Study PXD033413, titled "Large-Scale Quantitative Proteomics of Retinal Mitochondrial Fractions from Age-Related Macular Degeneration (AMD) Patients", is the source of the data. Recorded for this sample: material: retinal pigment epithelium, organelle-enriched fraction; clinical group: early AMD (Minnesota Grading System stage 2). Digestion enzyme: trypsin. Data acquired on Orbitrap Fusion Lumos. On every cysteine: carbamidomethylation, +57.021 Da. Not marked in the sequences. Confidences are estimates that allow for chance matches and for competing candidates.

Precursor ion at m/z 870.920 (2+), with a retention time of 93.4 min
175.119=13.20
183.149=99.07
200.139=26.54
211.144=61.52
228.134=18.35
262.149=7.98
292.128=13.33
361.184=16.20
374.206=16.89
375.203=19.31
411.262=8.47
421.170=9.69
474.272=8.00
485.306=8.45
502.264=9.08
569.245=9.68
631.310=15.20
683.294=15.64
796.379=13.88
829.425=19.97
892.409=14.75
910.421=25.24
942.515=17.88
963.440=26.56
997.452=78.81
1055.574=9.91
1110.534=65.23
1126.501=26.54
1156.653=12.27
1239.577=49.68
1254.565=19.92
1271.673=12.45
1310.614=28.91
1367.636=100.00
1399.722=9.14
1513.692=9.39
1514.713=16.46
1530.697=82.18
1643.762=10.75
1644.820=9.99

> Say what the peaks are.
175.119,y1
262.149,y2
569.245,y4
683.294,y5
796.379,y6
910.421,y7
997.452,y8
1110.534,y9
1239.577,y10
1310.614,y11
1367.636,y12
1530.697,y13
211.144,b2
374.206,b3
502.264,b5
631.310,b6
892.409,y7-H2O
183.149,a2
474.272,a5
200.139,internal NL-CO
228.134,internal NL
292.128,internal YGA
421.170,internal YGAE

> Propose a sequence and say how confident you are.
PLYGAELSNLNCFSR
ID confidence: 0.99

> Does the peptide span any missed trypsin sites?
No missed sites.

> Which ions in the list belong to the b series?
b2, b3, b5 and b6.

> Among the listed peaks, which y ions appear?
y1, y2, y4, y5, y6, y7, y8, y9, y10, y11, y12 and y13.